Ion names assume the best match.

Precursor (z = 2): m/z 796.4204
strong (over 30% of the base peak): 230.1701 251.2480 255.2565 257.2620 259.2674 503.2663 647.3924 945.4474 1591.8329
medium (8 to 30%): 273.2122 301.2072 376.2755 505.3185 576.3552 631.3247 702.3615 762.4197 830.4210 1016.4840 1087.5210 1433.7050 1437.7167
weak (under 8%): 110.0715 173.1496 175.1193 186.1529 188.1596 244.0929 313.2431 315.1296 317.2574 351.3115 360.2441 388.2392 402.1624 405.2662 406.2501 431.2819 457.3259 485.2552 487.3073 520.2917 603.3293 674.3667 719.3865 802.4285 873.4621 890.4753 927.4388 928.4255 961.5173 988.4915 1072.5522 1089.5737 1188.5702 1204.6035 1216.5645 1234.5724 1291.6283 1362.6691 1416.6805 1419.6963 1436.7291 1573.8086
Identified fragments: 376.2755 -> y1, 505.3185 -> y2, 576.3552 -> y3, 647.3924 -> y4, 762.4197 -> y5, 890.4753 -> y6, 961.5173 -> y7, 1089.5737 -> y8, 1204.6035 -> y9, 1291.6283 -> y10, 301.2072 -> b1, 388.2392 -> b2, 503.2663 -> b3, 631.3247 -> b4, 702.3615 -> b5, 830.4210 -> b6, 945.4474 -> b7, 1016.4840 -> b8, 1087.5210 -> b9, 1216.5645 -> b10, 487.3073 -> y2-H2O, 1072.5522 -> y8-NH3, 485.2552 -> b3-H2O, 927.4388 -> b7-H2O, 928.4255 -> b7-NH3, 273.2122 -> a1, 360.2441 -> a2, 603.3293 -> a4, 674.3667 -> a5, 802.4285 -> a6, 988.4915 -> a8, 1188.5702 -> a10, 1591.8329 -> precursor, 315.1296 -> internal DQA, 402.1624 -> internal SDQA, 230.1701 -> cleaved tag
Likeliest peptide: (+229.16)-ASDQAQDAAEK(+229.16)
Confidence in the match: firm
Molecular formula: C60[13C]8H112N16[15N]2O25; Theoretical neutral mass: 1590.8255 Da; Intensity explained: 55%; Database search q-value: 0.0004; Measured neutral mass: 1590.826 Da

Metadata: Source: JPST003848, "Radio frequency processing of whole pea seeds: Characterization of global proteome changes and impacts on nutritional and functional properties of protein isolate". Sample from Lathyrus oleraceus subsp. oleraceus. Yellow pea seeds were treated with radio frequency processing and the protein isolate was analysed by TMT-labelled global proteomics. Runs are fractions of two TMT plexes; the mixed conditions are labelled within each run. Enzymatic digestion was performed using trypsin. The experiment used Q Exactive as its mass spectrometer.